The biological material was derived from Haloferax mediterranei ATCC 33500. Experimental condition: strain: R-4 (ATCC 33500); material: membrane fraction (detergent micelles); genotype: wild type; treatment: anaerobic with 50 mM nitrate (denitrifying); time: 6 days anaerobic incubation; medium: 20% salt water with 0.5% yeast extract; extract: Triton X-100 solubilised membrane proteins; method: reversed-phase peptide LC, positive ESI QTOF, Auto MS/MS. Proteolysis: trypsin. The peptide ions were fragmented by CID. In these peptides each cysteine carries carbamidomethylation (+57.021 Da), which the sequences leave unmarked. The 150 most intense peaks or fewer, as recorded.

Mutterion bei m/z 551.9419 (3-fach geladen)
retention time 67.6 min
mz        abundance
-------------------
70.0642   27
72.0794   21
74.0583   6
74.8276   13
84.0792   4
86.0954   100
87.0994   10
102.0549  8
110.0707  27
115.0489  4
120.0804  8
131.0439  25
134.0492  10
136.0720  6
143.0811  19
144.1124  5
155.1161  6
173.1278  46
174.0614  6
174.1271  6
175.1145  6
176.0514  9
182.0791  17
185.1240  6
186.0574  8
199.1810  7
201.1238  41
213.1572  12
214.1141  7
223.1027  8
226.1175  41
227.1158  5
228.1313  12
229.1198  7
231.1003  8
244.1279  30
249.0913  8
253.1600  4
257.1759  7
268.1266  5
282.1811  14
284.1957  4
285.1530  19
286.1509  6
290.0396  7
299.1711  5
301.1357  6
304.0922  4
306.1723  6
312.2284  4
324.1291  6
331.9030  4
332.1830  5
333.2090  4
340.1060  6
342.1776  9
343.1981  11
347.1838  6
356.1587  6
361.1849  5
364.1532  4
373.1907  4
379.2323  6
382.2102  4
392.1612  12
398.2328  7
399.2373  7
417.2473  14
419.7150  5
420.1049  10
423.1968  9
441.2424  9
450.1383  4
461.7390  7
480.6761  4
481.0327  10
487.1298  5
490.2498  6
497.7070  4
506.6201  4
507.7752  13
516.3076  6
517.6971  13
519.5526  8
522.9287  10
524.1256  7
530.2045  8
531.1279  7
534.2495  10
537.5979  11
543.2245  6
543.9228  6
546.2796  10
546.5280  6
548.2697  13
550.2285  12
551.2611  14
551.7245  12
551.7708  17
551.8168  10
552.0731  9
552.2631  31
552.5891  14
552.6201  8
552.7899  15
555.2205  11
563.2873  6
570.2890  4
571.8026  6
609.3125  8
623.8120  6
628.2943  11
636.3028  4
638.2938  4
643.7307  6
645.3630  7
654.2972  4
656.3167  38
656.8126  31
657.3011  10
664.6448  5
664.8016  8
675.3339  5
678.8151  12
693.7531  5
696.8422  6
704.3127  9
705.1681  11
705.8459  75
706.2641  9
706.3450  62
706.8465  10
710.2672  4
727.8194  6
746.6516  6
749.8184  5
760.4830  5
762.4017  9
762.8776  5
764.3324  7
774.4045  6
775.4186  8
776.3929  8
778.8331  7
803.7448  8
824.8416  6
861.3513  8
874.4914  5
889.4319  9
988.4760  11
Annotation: y3 +LER 417.2473; y4 +E 546.2796; y5 +E 675.3339; y6 +V 774.4045; y7 +D 889.4319; y8 +V 988.4760; y9(2+) +H 563.2873; y11(2+) +GE 656.3167; y12(2+) +V 705.8459; y13(2+) +I 762.4017; b1 +(carb)-S 131.0439; b2 +I 244.1279; b3 +V 343.1981; b9(2+) 490.2498; y2-H2O 286.1509; y3-H2O 399.2373; y12-H2O(2+) 696.8422; b2-H2O 226.1175; b4-H2O 382.2102; int GEH 324.1291; imm(V) 72.0794; imm(L/I) 86.0954; imm(E) 102.0549; imm(H) 110.0707; imm(L/I) 13C 87.0994; y11(2+) 13C 656.8126; y12(2+) 13C 706.3450; y12(2+) 13C2 706.8465
ID: (carb)-SIVGEHVDVEELER 85%
Modified residues: carbamylation on the N-terminus
Elemental formula: C69H112N20O27
Calculated monoisotopic mass: 1652.8006 Da
Precursor mass error: +2.0 ppm
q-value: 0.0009
Species: Haloferax mediterranei
Neutral mass: 1652.804 Da
Residues the ladder does not order: G4-E5, L12-R14